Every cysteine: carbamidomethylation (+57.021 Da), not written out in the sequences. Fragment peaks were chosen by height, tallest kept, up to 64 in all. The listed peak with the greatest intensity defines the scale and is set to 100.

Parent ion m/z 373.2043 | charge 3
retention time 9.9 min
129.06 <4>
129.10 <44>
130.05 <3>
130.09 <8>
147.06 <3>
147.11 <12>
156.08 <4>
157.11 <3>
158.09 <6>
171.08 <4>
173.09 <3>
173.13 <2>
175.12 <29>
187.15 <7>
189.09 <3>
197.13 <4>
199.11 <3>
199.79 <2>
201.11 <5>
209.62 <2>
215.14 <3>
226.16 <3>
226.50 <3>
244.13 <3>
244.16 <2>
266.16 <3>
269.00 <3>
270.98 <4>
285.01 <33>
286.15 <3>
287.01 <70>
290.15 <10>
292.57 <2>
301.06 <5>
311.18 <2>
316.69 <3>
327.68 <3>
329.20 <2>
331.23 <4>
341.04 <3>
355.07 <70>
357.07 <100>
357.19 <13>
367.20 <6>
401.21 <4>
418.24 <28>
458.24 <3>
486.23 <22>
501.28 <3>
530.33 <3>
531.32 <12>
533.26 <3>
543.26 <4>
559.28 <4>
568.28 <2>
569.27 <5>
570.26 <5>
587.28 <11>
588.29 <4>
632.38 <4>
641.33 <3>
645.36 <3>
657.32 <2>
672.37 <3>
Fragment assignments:
| m/z | ion |
|---|---|
| 175.12 | y1 +R |
| 290.15 | y2 +D |
| 418.24 | y3 +K |
| 209.62 | y3(2+) |
| 531.32 | y4 +L |
| 266.16 | y4(2+) |
| 632.38 | y5 +T |
| 316.69 | y5(2+) |
| 286.15 | b2 +RE |
| 357.19 | b3 +A |
| 486.23 | b4 +E |
| 587.28 | b5 +T |
| 157.11 | y1-H2O |
| 158.09 | y1-NH3 |
| 401.21 | y3-NH3 |
| 201.11 | y3-NH3(2+) |
| 569.27 | b5-H2O |
| 570.26 | b5-NH3 |
| 329.20 | a3 |
| 458.24 | a4 |
| 559.28 | a5 |
| 367.20 | precursor-H2O(3+) |
Shortlist:
* REAETLKDR | 99%
Modifications: none
Calculated monoisotopic mass: 1116.5887 Da
Error: +2.1 ppm
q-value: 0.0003

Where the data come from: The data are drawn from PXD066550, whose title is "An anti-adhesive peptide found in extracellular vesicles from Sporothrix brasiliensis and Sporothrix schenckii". Species sampled: Sporothrix sp. For digestion, trypsin was used. Instrument: Orbitrap Exploris 480, HCD.